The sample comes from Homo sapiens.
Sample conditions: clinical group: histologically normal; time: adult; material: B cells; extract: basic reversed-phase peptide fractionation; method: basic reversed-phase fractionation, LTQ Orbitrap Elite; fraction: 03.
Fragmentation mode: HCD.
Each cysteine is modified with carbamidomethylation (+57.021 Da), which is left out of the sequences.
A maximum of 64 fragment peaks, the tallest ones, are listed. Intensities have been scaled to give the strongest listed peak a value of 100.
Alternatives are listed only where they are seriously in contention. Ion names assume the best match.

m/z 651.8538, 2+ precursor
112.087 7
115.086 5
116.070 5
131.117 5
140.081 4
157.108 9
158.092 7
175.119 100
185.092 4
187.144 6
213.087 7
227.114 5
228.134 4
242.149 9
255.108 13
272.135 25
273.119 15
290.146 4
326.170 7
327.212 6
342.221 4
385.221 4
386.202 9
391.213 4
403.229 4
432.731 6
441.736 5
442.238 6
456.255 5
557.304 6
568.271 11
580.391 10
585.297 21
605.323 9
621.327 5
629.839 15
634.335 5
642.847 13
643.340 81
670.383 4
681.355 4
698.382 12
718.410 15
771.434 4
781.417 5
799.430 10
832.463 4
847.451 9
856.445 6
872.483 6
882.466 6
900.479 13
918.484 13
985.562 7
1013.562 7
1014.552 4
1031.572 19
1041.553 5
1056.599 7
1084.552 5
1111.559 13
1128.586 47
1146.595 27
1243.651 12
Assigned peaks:
175.12: y1 +R
290.15: y2 +D
403.23: y3 +L
605.32: y5 +TT
718.41: y6 +I
847.45: y7 +E
918.48: y8 +A
1031.57: y9 +L
1146.60: y10 +D
272.14: b2 +RD
385.22: b3 +L
456.26: b4 +A
585.30: b5 +E
698.38: b6 +I
799.43: b7 +T
900.48: b8 +T
1013.56: b9 +L
1128.59: b10 +D
157.11: y1-H2O
158.09: y1-NH3
273.12: y2-NH3
386.20: y3-NH3
1014.55: y9-NH3
255.11: b2-NH3
568.27: b5-NH3
681.36: b6-NH3
781.42: b7-H2O
391.21: b7-H2O++
882.47: b8-H2O
441.74: b8-H2O++
1111.56: b10-NH3
557.30: a5
670.38: a6
771.43: a7
872.48: a8
985.56: a9
642.85: p-H2O++
643.34: p-NH3++
112.09: Imm-R-NH3
442.24: b8-H2O++ 13C
Peptide call: RDLAEITTLDR, probability 99%
Modified residues: none
Elemental formula: C54H95N17O20
Theoretical neutral mass: 1301.6939 Da
Error: -0.7 ppm
Intensity explained: 79%
Organism: Homo sapiens
Precursor neutral mass: 1301.693 Da